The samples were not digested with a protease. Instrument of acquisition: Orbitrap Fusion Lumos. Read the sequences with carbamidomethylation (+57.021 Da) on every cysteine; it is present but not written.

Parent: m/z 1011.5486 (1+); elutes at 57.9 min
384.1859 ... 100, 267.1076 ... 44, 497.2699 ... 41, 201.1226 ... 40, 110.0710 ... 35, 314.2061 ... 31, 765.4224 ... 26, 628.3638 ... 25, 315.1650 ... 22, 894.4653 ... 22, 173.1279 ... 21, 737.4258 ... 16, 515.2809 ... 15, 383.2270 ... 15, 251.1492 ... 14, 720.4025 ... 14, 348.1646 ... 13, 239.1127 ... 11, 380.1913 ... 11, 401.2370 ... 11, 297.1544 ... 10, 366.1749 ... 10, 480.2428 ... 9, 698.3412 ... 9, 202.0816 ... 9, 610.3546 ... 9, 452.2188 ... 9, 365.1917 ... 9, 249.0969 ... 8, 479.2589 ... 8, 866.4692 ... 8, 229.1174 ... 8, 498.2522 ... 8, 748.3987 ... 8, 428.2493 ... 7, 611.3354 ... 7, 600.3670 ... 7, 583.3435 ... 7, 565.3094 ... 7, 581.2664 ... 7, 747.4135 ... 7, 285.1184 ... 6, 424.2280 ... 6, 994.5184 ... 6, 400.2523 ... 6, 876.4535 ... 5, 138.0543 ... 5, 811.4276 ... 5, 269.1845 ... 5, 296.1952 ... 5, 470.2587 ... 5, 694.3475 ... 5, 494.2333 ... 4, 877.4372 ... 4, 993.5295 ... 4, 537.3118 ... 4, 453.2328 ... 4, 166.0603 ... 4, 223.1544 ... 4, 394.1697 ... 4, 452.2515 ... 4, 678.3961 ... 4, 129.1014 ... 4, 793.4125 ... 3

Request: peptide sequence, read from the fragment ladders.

The neutral mass calculated from the precursor m/z 1011.5486 and charge 1+ is 1010.541 Da.

y-ion series, C-terminus onward, starting at 19.018 (water plus a proton):
y? 384.1859: +365.1681 = a gap (residues unknown)
y? 497.2699: +113.0840 = L/I
y? 698.3412: +201.0713 = a gap that fits N + S (order open)
y? 811.4276: +113.0864 = L/I
Going from the last y ion to the whole peptide (MH+): 200.12 = a gap that fits L/I + S, or T + V (order open)

b ladder as read from the N-terminus, with a proton (1.007) as the base:
b2 201.1226: +200.1153 = a gap that fits L/I + S, or T + V (order open)
b3 314.2061: +113.0835 = L/I
b4 401.2370: +87.0309 = S
b5 515.2809: +114.0439 = N
b6 628.3638: +113.0829 = L/I
b7 765.4224: +137.0586 = H
b8 894.4653: +129.0429 = E
What remains between the final b ion and the whole peptide (MH+, less water)? 99.07 = V

That gives [200.1153 Da]LSNLHEV; these steps do not settle the rest. Any L could be I.

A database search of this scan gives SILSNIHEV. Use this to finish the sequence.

The gap of 200.1153 is SI, calculated 200.116.
Total: 1010.540 Da calculated, 1010.541 Da from the precursor.

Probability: 99%
Ion assignments:
y3 384.19
y4 497.27
y6 698.34
y7 811.43
b2 201.12
b3 314.21
b4 401.24
b5 515.28
b6 628.36
b7 765.42
b8 894.47
y2-H2O 229.12
y3-H2O 366.17
y4-H2O 479.26
y7-H2O 793.41
b4-H2O 383.23
b5-NH3 498.25
b6-H2O 610.35
b6-NH3 611.34
b7-H2O 747.41
b7-NH3 748.40
b8-H2O 876.45
b8-NH3 877.44
a2 173.13
a6 600.37
a7 737.43
a8 866.47
precursor-H2O 993.53
precursor-NH3 994.52
int. SN 202.08
int. IH-CO 223.15
int. HE-CO 239.11
int. HE-H2O 249.10
int. IH 251.15
int. HE 267.11
int. LSN-H2O 297.15
int. LSN 315.17
int. NIH 365.19
int. IHE 380.19
int. ILSN 428.25
int. NIHE 494.23
H immonium 110.07